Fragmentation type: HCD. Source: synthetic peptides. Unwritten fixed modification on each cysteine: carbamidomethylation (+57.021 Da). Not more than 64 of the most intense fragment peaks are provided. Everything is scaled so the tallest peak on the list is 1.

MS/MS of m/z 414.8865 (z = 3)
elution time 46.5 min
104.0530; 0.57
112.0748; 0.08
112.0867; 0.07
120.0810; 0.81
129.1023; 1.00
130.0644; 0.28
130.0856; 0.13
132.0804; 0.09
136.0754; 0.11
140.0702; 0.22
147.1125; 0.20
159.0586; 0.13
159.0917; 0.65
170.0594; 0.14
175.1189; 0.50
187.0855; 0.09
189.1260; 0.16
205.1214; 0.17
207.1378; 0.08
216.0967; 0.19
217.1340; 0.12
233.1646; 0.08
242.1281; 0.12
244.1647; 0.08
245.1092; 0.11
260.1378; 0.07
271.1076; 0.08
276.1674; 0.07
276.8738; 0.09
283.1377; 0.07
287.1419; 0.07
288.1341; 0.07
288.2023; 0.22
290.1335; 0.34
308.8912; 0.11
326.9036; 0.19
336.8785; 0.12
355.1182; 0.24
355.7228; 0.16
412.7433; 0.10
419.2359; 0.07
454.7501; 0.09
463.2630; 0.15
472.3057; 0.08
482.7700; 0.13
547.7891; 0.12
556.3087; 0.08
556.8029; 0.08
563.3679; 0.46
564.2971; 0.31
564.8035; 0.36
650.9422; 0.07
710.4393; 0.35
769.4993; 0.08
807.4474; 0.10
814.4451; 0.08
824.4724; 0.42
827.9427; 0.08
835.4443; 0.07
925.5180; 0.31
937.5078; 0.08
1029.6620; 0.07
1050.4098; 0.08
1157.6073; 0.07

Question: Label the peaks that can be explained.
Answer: {"175.1189": "y1 +R", "288.2023": "y2 +L", "563.3679": "y4 +FK", "710.4393": "y5 +F", "355.7228": "y5^2", "824.4724": "y6 +N", "412.7433": "y6^2", "925.5180": "y7 +T", "463.2630": "y7^2", "556.3087": "y8^2 +W", "807.4474": "y6-17", "454.7501": "y7-17^2", "547.7891": "y8-17^2", "290.1335": "a2", "216.0967": "TN internal", "260.1378": "WT-28 internal", "288.1341": "WT internal", "104.0530": "Imm-M", "112.0867": "Imm-R-17", "120.0810": "Imm-F", "159.0917": "Imm-W"}

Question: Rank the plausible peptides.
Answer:
1. MWTNFFKLR - 0.99

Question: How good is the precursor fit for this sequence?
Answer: The m/z should be 414.8866 in theory, so the error is -0.2 ppm.